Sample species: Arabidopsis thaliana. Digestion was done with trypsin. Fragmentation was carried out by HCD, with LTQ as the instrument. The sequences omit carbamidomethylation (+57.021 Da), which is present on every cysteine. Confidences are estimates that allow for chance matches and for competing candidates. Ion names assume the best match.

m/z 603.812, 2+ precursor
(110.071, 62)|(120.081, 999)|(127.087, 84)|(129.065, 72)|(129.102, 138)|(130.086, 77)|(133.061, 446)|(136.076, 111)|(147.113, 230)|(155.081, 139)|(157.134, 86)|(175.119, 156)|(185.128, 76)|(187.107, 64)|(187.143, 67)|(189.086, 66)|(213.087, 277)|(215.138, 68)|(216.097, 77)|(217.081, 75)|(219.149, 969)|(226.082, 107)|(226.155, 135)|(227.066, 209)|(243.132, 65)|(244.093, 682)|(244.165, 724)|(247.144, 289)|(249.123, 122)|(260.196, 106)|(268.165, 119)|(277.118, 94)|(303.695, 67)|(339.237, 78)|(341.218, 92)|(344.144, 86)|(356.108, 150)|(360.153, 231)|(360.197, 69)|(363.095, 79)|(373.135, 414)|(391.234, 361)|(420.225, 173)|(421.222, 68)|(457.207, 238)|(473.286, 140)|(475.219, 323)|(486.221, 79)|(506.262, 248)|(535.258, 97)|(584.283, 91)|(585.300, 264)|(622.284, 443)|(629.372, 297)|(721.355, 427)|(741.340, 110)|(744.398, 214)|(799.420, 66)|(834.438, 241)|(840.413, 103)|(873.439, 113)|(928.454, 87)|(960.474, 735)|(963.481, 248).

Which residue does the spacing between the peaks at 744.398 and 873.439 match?
Spacing 129.041 -> glutamate (E), residue mass 129.043.

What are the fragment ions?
[(120.081, "F immonium"), (175.119, "y1"), (219.149, "a2"), (247.144, "b2"), (360.197, "y3"), (473.286, "y4"), (629.372, "y6"), (744.398, "y7"), (873.439, "y8"), (960.474, "y9")]

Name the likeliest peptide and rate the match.
FVSEDGVINAR
Estimated confidence: 99%
Further peaks fit a co-eluting peptide: DQELVSDCLK/2 at m/z 603.79, with y1 147.113, b2 244.093, y2 260.196, b3 373.135, y3 420.225, b4 486.221, y5 622.284, y6 721.355, y7 834.438, y8 963.481